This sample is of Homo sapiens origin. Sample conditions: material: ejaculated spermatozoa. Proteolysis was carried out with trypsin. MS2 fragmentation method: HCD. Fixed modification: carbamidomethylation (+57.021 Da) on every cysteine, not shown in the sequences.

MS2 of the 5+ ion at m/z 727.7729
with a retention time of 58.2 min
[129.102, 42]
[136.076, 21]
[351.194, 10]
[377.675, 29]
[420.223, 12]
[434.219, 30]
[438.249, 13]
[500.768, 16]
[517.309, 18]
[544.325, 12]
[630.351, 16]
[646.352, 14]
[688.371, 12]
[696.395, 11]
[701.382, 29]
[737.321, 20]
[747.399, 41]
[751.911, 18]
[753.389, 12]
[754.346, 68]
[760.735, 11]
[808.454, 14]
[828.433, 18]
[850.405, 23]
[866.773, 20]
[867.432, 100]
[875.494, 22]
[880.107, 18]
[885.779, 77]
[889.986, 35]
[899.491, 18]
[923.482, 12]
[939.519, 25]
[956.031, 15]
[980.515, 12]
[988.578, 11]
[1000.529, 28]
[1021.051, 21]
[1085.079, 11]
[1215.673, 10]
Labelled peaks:
mz,ion
517.309,y(5)
646.352,y(6)
747.399,y(7)
875.494,y(8)
438.249,y(8)^2
988.578,y(9)
544.325,y(10)^2
630.351,y(12)^2
751.911,y(14)^2
808.454,y(15)^2
889.986,y(16)^2
939.519,y(17)^2
1021.051,y(18)^2
1085.079,y(19)^2
828.433,y(22)^3
866.773,y(23)^3
885.779,y(24)^3
923.482,y(25)^3
754.346,b(6)
377.675,b(6)^2
867.432,b(7)
434.219,b(7)^2
980.515,b(8)
737.321,b(6)-NH3
850.405,b(7)-NH3
753.389,int(PQREEI)
136.076,imm Y
Top hit: NPQREEIIGN(deam)GEQQYVYLKDGDVIKTEGATLR
Probability: 85%
Alternative assignments: NPQREEIIGNGEQ(deam)QYVYLKDGDVIKTEGATLR (prob. 10%)
Same sequence; the site is what is uncertain.
Monoisotopic mass: 3633.8275 Da; Intensity explained: 76%; From protein: Endoribonuclease LACTB2 (LACTB2, Q53H82); Protein's organism: Homo sapiens